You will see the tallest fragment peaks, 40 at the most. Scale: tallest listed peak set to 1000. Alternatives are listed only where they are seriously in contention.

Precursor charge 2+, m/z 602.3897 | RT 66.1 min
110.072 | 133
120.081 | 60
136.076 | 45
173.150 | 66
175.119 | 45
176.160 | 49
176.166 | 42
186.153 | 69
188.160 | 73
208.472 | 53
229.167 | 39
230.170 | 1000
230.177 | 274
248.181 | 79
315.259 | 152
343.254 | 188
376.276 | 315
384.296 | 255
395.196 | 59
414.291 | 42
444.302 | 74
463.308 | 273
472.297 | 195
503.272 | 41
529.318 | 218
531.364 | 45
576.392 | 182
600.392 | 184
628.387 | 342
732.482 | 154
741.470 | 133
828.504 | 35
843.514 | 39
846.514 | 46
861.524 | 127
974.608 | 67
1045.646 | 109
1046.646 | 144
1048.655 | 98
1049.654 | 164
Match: [TMT6plex]-LEGVISK[TMT6plex] (60%); else [TMT6plex]-LEGVLSK[TMT6plex] (25%); else [TMT6plex]-IEGVISK[TMT6plex] (10%)
I/L variants: identical fragment masses.
Precursor neutral mass: 1202.765 Da
Matched peaks for the leading candidate:
  376.276 y1
  463.308 y2
  576.392 y3
  732.482 y5
  861.524 y6
  343.254 b1
  472.297 b2
  529.318 b3
  628.387 b4
  741.470 b5
  828.504 b6
  843.514 y6-H2O
  315.259 a1
  444.302 a2
  600.392 a4
  230.170 intact tag

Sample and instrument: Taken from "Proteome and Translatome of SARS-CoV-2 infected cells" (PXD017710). The biological source of the sample is Homo sapiens. Recorded for this sample: run type: fraction series; material: cells; fraction: 5. Proteolytic enzyme: trypsin. Tandem mass spectra were obtained on Q Exactive HF by means of HCD fragmentation.